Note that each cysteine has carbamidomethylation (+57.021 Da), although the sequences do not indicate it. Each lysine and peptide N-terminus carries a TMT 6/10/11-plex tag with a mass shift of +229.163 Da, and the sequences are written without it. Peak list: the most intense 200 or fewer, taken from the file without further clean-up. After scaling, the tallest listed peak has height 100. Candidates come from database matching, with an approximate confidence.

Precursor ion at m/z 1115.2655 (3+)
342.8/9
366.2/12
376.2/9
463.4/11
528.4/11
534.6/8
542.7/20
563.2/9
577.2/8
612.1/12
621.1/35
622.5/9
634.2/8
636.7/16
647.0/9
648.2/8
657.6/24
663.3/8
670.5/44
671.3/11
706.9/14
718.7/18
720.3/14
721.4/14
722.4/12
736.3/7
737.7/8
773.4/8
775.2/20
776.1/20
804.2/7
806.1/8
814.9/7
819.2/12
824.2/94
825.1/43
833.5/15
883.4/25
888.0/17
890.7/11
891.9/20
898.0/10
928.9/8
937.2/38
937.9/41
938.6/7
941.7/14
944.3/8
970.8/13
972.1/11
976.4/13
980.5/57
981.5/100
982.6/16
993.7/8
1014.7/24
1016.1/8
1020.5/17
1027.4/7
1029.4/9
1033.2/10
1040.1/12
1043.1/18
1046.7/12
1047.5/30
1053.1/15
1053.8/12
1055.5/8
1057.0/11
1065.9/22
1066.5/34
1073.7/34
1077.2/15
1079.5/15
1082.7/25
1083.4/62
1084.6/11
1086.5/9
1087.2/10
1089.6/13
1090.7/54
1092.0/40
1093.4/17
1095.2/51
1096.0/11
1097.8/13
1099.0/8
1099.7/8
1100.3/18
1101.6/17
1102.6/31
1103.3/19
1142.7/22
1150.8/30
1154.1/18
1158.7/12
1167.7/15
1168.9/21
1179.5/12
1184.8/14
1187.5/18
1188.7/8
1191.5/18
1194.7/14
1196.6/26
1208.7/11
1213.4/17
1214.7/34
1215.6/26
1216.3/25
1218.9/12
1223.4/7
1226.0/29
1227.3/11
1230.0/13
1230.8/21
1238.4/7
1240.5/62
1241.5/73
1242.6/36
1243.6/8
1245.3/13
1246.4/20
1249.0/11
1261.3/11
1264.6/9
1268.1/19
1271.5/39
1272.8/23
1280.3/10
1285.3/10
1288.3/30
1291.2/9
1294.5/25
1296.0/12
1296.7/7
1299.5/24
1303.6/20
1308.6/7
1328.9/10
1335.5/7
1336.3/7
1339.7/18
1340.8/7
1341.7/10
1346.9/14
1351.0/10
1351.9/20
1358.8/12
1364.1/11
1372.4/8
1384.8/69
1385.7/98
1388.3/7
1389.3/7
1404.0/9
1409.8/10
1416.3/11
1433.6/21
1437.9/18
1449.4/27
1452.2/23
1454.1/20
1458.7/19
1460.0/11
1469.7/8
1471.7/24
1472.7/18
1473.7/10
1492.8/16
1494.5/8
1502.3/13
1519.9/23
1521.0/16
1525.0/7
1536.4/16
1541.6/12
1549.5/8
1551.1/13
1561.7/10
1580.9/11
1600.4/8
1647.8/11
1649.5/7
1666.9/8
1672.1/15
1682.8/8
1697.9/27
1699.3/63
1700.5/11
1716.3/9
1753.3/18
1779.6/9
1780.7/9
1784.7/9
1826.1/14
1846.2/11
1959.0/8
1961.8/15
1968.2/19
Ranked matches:
1. ETEALLQSIGISPEPPLVPTPMS(+79.97)PSSK (65%)
2. ETEALLQSIGISPEPPLVPT(+79.97)PMSPSSK (15%)
3. ETEALLQSIGISPEPPLVPTPMSPSS(+79.97)K (5%)
The fragments leave the site open.
Protein match: Cytoplasmic dynein 1 intermediate chain 1 (Dync1i1, O88485)
Taxon: Mus musculus
Neutral mass: 3342.775 Da
Peak annotations, assuming the first: 376.2 = y1; 463.4 = y2; 1240.5 = y9; 1339.7 = y10; 670.5 = y10++; 824.2 = y13++; 937.2 = y15++; 980.5 = y16++; 773.4 = b5; 1101.6 = b8; 1214.7 = b9; 1271.5 = b10; 1384.8 = b11; 1471.7 = b12; 1697.9 = b14; 898.0 = b15++; 944.3 = y7-H3PO4; 1223.4 = y9-NH3; 1241.5 = y10-H3PO4; 814.9 = y13-H2O++; 1196.6 = b9-H2O; 1092.0 = b19-H2O++; 1082.7 = precursor-H3PO4+++; 1215.6 = b9 isotope; 1242.6 = y10-H3PO4 isotope; 1340.8 = y10 isotope; 1472.7 = b12 isotope

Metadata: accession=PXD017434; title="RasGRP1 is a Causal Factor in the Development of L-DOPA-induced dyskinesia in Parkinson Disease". Sample from Mus musculus. Recorded for this sample: material: striatum; treatment: L-DOPA; extract: phosphopeptide enrichment (Fe-NTA). Digestion: trypsin. Run on Orbitrap Fusion, fragmented with CID. Expect fragment mass errors of up to 0.5 m/z.